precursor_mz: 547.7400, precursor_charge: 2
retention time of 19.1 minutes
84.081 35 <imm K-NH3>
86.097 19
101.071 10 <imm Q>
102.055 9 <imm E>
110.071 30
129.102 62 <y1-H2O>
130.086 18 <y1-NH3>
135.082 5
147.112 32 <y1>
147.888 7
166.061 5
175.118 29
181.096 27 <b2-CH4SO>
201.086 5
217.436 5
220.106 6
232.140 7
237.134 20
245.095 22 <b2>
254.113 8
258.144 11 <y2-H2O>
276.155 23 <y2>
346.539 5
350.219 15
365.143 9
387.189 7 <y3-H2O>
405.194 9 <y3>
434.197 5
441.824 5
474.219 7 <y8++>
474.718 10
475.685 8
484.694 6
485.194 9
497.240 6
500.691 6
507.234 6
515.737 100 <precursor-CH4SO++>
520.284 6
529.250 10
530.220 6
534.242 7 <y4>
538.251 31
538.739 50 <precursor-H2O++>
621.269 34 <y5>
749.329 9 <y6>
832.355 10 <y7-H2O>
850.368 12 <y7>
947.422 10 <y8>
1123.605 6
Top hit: M(ox)PTQSEEEK
Chance of being right: 0.99
Close rivals: none
Mods: oxidation on M1
Formula: C43H71N11O20S
Mass error: +5.2 ppm
Explained intensity: 63%
Bonds covered: 8 of 8
Protein match: Metastasis-associated protein MTA3 (MTA3, Q9BTC8)
Taxon: Homo sapiens
Precursor neutral mass: 1093.465 Da
Stretches of unproven order: none

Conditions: The biological source of the sample is Homo sapiens. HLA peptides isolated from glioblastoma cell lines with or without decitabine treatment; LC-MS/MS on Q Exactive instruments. Sample conditions: material: glioblastoma cell line cells. Fragmentation used: HCD.